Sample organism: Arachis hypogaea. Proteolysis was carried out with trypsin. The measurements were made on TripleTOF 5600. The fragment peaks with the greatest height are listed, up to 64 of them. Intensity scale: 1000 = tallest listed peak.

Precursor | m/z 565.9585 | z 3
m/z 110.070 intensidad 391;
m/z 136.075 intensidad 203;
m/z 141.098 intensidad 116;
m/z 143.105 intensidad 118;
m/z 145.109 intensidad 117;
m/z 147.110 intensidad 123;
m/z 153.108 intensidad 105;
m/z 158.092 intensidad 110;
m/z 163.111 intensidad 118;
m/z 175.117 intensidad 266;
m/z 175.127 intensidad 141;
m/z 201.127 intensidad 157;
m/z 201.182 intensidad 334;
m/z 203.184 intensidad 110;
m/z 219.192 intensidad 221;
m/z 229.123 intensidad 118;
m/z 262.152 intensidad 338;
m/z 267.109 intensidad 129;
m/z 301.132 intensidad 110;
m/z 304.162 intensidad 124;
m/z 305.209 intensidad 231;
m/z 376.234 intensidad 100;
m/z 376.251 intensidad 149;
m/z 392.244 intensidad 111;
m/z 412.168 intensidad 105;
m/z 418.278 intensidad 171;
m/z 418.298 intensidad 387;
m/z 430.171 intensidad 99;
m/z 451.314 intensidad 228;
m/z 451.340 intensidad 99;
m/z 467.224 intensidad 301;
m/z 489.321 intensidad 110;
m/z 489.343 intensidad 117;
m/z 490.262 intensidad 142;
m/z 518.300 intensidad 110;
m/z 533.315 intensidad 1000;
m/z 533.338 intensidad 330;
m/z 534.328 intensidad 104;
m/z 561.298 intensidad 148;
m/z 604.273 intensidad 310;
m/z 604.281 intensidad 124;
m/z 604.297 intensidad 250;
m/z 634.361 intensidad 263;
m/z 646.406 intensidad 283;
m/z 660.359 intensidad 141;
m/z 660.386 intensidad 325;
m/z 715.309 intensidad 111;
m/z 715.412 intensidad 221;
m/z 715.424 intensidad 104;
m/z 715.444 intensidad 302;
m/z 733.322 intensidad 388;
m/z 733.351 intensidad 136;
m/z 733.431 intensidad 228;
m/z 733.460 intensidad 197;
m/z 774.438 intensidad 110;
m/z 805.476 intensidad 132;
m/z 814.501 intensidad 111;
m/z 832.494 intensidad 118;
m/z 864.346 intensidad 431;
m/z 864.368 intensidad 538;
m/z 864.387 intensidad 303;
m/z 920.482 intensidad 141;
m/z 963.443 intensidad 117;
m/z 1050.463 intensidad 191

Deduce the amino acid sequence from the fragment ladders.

The neutral mass calculated from the precursor m/z 565.9585 and charge 3+ is 1694.854 Da.

From a start of water plus a proton (19.018), the y ions read from the C-terminal end:
y1 175.117: +156.099 = R
y2 304.162: +129.045 = E
y3 467.224: +163.062 = Y
y4 604.281: +137.057 = H
y5 733.322: +129.041 = E
y6 864.368: +131.046 = M
y7 963.443: +99.075 = V
y8 1050.463: +87.020 = S
Beyond the last y ion, up to the whole peptide (MH+): 645.40 = a gap of unknown composition

b ladder, read from the N-terminal end, beginning with a proton (1.007):
b1 418.298: +417.291 = L/I with the terminal +304.21
b2 533.315: +115.017 = D
b3 646.406: +113.091 = L/I
b4 733.431: +87.025 = S
b5 832.494: +99.063 = V

The matching peptide is [+304.2054]-LDLSVMEHYER; 1694.860 Da is its calculated mass. The mass differences alone cannot distinguish L from I.

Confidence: 99%
Peak identities: 110.070 [Imm-H] | 136.075 [Imm-Y] | 158.092 [y1-NH3] | 175.117 [y1] | 304.162 [y2] | 305.209 [tag ion] | 418.298 [b1] | 430.171 [internal EHY] | 467.224 [y3] | 533.315 [b2] | 604.281 [y4] | 646.406 [b3] | 715.309 [y5-H2O] | 715.424 [b4-H2O] | 733.322 [y5] | 733.431 [b4] | 814.501 [b5-H2O] | 832.494 [b5] | 864.368 [y6] | 963.443 [y7] | 1050.463 [y8]